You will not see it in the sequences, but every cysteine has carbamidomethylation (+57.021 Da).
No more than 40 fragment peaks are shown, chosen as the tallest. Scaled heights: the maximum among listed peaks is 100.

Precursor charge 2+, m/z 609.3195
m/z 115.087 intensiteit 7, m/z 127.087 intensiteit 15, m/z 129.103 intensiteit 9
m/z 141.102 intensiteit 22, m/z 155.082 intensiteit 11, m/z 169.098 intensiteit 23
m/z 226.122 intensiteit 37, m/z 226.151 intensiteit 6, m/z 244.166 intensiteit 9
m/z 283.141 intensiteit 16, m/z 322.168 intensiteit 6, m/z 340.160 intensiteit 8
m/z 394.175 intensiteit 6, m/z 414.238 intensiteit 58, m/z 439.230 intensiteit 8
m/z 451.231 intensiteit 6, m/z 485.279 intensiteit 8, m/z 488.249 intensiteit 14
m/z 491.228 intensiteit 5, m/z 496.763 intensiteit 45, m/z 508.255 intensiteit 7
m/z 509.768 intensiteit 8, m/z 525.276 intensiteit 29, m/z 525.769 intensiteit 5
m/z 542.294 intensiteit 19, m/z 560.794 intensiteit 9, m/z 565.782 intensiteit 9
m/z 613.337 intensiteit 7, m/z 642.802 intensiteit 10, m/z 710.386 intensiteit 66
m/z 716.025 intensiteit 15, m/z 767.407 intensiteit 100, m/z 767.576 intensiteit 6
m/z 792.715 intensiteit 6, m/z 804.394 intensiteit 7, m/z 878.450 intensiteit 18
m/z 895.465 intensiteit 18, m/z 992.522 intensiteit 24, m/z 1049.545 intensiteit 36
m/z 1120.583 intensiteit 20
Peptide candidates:
  PAGPQGPSGAPGPK 99%
Elemental formula: C53H84N16O17
Calculated mass: 1216.6200 Da
Mass error: +3.6 ppm
Matched intensity: 75%
Bonds covered: 8 of 13
Measured neutral mass: 1216.624 Da
Residues whose order the peaks leave open: S8-G12, P13-K14
Fragment annotation:
| m/z | ion |
|---|---|
| 244.17 | y2 |
| 613.34 | y7 |
| 710.39 | y8 |
| 767.41 | y9 |
| 895.47 | y10 |
| 992.52 | y11 |
| 496.76 | y11++ |
| 1049.55 | y12 |
| 525.28 | y12++ |
| 1120.58 | y13 |
| 560.79 | y13++ |
| 169.10 | b2 |
| 226.12 | b3 |
| 451.23 | b5 |
| 508.26 | b6 |
| 129.10 | y1-H2O |
| 878.45 | y10-NH3 |
| 439.23 | y10-H2O++ |
| 488.25 | y11-NH3++ |
| 491.23 | b6-NH3 |
| 141.10 | a2 |
| 127.09 | int(GP-CO) |
| 155.08 | int(GP) |
| 283.14 | int(GPQ) |

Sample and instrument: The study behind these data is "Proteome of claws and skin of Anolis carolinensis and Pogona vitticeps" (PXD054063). Species in the dataset: Anolis carolinensis and Pogona vitticeps. Sample conditions: material: back skin. Digestion of the proteins employed trypsin. Mass spectrometer: Orbitrap Exploris 480. Fragmentation method: HCD.